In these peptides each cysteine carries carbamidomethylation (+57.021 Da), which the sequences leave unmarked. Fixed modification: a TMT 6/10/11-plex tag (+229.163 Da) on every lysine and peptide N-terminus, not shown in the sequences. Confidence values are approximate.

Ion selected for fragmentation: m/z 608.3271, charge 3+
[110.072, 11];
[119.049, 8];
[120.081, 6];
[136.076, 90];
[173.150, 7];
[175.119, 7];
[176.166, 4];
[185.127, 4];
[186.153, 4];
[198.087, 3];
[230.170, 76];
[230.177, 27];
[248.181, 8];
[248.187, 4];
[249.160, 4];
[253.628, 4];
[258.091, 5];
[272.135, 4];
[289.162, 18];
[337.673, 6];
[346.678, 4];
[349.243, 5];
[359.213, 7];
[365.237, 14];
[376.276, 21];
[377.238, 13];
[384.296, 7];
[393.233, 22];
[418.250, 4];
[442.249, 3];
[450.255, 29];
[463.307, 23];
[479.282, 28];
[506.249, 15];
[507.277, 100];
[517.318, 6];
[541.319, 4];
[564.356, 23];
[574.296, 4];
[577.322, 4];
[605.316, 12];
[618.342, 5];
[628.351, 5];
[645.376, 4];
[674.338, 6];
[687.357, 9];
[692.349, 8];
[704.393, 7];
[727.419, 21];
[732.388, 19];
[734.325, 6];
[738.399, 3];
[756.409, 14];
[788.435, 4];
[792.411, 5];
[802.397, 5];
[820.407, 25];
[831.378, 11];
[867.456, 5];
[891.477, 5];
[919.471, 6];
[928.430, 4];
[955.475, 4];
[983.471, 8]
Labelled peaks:
  136.08 imm(Y)
  230.17 cleaved tag
  359.21 b1
  376.28 y1
  442.25 b2-CH4SO
  463.31 y2
  506.25 b2
  541.32 b3-CH4SO
  564.36 y3
  577.32 a3
  605.32 b3
  628.35 b4-CH4SO
  674.34 b4-H2O
  692.35 b4
  727.42 y4
  756.41 b5-CH4SO
  792.41 a5
  802.40 b5-H2O
  820.41 b5
  919.47 b6-CH4SO
  955.48 a6
  983.47 b6
Assignment: EM[Oxidation]VSQYLYTSK
Chance of being right: 0.99
Runners-up: none close
Mods: oxidation on M2 | Precursor error: +0.3 ppm | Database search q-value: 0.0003 | From protein: Protein diaphanous homolog 1 (DIAPH1, O60610) | Precursor neutral mass: 1821.959 Da | Residues whose order the peaks leave open: none

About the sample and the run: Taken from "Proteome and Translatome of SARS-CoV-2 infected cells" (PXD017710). Taxonomy: Homo sapiens. Recorded for this sample: run type: fraction series; material: cells; fraction: 5. Protease used: trypsin. Spectra were recorded on Q Exactive HF using HCD fragmentation.